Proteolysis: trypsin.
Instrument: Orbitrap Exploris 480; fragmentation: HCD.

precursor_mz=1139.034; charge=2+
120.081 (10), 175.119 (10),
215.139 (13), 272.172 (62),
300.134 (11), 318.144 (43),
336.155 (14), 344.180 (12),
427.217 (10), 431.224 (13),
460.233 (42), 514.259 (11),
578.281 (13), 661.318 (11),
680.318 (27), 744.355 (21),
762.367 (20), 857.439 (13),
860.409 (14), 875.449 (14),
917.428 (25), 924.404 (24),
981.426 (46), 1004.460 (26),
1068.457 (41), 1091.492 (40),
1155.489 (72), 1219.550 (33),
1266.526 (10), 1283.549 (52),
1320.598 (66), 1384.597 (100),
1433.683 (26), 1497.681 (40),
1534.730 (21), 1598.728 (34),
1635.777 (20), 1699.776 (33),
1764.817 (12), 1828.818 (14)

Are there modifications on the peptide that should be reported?
Yes, the peptide is modified: oxidation on M15.

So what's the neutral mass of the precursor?
2276.053 Da. Working: subtract the proton mass 1.00728 from the m/z, then multiply by 2.

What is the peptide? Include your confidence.
#1 FSTLETTLTQSSGPM(+15.99)GYGMPR, probability 99%

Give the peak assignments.
120.081 -> Imm-F, 175.119 -> y1, 215.139 -> TL internal, 272.172 -> y2, 318.144 -> b3-18, 336.155 -> b3, 344.180 -> TLE internal, 431.224 -> b4-18, 460.233 -> y4, 578.281 -> b5, 661.318 -> b6-18, 680.318 -> y6, 762.367 -> b7-18, 860.409 -> y8-64, 875.449 -> b8-18, 917.428 -> y9-64, 924.404 -> y8, 981.426 -> y9, 1004.460 -> y10-64, 1068.457 -> y10, 1091.492 -> y11-64, 1155.489 -> y11, 1219.550 -> y12-64, 1266.526 -> y12-17, 1283.549 -> y12, 1320.598 -> y13-64, 1384.597 -> y13, 1433.683 -> b14-17, 1497.681 -> y14, 1534.730 -> y15-64, 1598.728 -> y15, 1635.777 -> y16-64, 1699.776 -> y16, 1764.817 -> y17-64, 1828.818 -> y17

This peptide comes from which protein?
Cruciferin CRU4 (CRU4, P33522, Brassica napus), residues 442 to 462 (not unique: other genes encoding it, 5).

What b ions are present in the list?
b3 and b5.

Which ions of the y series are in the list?
y1, y2, y4, y6, y8, y9, y10, y11, y12, y13, y14, y15, y16 and y17.

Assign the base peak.
The peak at m/z 1384.597 is y13: the last 13 residues (TQSSGPMGYGMPR), charge 1+.